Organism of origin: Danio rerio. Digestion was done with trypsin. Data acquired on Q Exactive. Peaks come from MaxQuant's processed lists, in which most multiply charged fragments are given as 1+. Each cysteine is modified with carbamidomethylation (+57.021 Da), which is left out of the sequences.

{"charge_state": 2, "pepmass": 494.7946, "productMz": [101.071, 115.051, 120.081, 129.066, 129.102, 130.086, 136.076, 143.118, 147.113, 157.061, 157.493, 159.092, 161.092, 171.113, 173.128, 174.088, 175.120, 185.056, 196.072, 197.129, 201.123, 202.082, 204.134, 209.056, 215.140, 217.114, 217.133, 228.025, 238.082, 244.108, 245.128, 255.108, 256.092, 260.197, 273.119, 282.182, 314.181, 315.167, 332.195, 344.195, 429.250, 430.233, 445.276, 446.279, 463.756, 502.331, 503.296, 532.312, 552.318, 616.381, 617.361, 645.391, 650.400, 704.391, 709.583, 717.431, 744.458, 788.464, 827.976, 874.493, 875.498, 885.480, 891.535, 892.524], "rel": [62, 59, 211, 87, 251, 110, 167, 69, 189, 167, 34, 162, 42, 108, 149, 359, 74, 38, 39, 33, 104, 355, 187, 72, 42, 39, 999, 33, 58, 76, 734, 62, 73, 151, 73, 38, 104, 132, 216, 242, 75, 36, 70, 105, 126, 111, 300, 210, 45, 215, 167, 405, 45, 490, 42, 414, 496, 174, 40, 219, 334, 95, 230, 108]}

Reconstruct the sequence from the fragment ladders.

The 2+ precursor ion, m/z 494.7946, has neutral mass 987.575 Da.

y series (read from the C-terminus; start 19.018, water plus a proton):
y1 147.113: +128.095 = K
y2 204.134: +57.021 = G
y3 332.195: +128.061 = Q
y4 445.276: +113.081 = L/I
y5 532.312: +87.036 = S
y6 645.391: +113.079 = L/I
y7 744.458: +99.067 = V
y8 891.535: +147.077 = F
From the last y ion to the intact peptide (MH+): 97.05 = P

b ladder from the N-terminus, baseline proton = 1.007:
b2 245.128: +244.121 = possibly F + P, or L/I + M (order not shown)
b3 344.195: +99.067 = V

It matches PFVLSIQGK, which is 987.575 Da by calculation. Caveat: nothing in these steps tells L from I.

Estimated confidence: high
Fragment ions: Imm-Q at 101.071, Imm-F at 120.081, y1-H2O at 129.102, y1-NH3 at 130.086, y1 at 147.113, internal LS-CO at 173.128, internal LS at 201.123, y2 at 204.134, a2 at 217.133, b2 at 245.128, y3-H2O at 314.181, y3-NH3 at 315.167, y3 at 332.195, b3 at 344.195, y4 at 445.276, y5 at 532.312, y6 at 645.391, y7 at 744.458, y8-NH3 at 874.493, y8 at 891.535